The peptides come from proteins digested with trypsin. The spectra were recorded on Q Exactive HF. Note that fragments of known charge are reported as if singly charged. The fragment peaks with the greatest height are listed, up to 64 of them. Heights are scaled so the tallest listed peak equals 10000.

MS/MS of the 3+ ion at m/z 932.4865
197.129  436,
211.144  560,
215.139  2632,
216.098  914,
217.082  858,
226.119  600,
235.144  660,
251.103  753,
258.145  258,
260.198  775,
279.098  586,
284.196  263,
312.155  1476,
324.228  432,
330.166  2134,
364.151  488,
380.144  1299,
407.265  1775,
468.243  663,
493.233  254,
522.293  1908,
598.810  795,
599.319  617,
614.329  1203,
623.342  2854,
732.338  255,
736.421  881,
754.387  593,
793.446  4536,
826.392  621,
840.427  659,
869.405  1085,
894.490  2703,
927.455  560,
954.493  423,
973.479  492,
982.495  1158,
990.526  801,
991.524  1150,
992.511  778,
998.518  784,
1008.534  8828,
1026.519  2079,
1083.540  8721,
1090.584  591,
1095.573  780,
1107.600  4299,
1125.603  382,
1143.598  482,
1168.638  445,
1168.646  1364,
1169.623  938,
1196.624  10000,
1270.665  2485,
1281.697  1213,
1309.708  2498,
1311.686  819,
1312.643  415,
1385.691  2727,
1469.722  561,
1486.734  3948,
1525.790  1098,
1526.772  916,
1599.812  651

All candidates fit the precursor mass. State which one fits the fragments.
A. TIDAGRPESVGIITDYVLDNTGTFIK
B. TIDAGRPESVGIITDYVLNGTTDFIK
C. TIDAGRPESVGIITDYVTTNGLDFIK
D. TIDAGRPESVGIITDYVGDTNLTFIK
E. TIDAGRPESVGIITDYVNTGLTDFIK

E. The counts of b and y ions that match are 20 for A, 22 for B, 21 for C, 20 for D and 25 for E.

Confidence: confident
Peak annotations: 197.129 (b2-18) | 215.139 (b2) | 216.098 (NT internal) | 217.082 (ES internal) | 251.103 (DY-28 internal) | 260.198 (y2) | 279.098 (DY internal) | 284.196 (GII internal) | 312.155 (b3-18) | 330.166 (b3) | 364.151 (TDF internal) | 380.144 (TDY internal) | 407.265 (y3) | 522.293 (y4) | 598.810 (b12^2) | 614.329 (b6) | 623.342 (y5) | 736.421 (y6) | 754.387 (b15-18^2) | 793.446 (y7) | 840.427 (b8) | 894.490 (y8) | 927.455 (b9) | 990.526 (y9-18) | 991.524 (y9-17) | 998.518 (a10) | 1008.534 (y9) | 1026.519 (b10) | 1083.540 (b11) | 1090.584 (y10-17) | 1107.600 (y10) | 1169.623 (y21^2) | 1196.624 (b12) | 1270.665 (y11) | 1309.708 (b13) | 1385.691 (y12) | 1469.722 (y13-17) | 1486.734 (y13) | 1525.790 (b15) | 1599.812 (y14)